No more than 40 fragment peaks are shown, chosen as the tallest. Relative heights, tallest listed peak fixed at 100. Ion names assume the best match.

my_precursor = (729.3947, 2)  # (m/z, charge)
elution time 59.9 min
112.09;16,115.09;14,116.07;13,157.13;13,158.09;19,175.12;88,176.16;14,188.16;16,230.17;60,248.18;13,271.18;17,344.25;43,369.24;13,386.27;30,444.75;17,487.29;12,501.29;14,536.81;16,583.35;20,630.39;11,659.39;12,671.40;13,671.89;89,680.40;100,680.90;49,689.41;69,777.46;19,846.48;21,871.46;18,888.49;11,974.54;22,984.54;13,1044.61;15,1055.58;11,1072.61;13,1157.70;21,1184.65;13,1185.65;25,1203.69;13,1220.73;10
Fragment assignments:
175.12,y1
630.39,y6
777.46,y7
386.27,b1
158.09,y1-NH3
271.18,y2-NH3
846.48,y8-H3PO4
974.54,y9-H3PO4
583.35,b3-H3PO4
888.49,b6-H3PO4
444.75,b6-H3PO4++
501.29,b7-H3PO4++
1072.61,b8-H3PO4
536.81,b8-H3PO4++
680.40,precursor-H3PO4++
112.09,imm(R-NH3)
230.17,whole tag
Interpretation: [+229.1629]-RQS[+79.9663]FASLALR [0.99]
Calculated monoisotopic mass: 1456.7755 Da | Intensity explained: 49% | Bond coverage: 4 of 9 | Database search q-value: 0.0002 | Protein match: Ankyrin-3 (ANK3, Q12955) | Residues the ladder does not order: Q2-S3, A5-L9

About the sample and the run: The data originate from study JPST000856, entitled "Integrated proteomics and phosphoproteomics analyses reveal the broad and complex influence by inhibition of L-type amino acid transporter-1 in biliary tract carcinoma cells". Source species: Homo sapiens. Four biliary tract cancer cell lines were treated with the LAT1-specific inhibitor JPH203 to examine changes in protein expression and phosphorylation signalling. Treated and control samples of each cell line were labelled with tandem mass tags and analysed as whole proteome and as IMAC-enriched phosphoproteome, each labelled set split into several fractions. Recorded for this sample: strain: KKU-213; material: biliary tract cancer cells; extract: IMAC phosphopeptide enrichment. Enzymatic digestion was performed using trypsin. MS used: Q Exactive.